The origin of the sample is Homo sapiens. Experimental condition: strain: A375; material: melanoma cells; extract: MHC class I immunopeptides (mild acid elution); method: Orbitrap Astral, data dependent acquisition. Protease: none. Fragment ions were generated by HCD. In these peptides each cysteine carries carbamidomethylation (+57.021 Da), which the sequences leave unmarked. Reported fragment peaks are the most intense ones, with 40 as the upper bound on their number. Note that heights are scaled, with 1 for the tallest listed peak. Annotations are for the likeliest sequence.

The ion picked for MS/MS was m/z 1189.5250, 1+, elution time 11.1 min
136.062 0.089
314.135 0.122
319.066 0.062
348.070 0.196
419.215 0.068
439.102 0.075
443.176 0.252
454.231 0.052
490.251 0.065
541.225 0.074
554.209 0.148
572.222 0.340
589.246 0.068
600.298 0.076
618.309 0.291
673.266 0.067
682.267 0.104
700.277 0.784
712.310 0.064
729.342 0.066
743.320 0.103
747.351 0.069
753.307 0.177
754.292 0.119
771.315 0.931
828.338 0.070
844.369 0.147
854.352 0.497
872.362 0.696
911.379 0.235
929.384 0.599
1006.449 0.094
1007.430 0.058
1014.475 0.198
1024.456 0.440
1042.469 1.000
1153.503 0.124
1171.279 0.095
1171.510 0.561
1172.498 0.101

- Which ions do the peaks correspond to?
  419.215 (y4); 490.251 (y5 +A); 618.309 (y6 +Q); 747.351 (y7 +E); 314.135 (b3 +PTD); 443.176 (b4 +E); 572.222 (b5 +E); 700.277 (b6 +Q); 771.315 (b7 +A); 872.362 (b8 +T); 929.384 (b9 +G); 1042.469 (b10 +L); 600.298 (y6-H2O); 729.342 (y7-H2O); 554.209 (b5-H2O); 682.267 (b6-H2O); 753.307 (b7-H2O); 754.292 (b7-NH3); 854.352 (b8-H2O); 911.379 (b9-H2O); 1024.456 (b10-H2O); 743.320 (a7); 844.369 (a8); 1014.475 (a10); 1171.510 (prec-H2O); 1172.498 (prec-NH3)

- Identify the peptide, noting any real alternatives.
  PTDEEQATGLE (prob. 99%)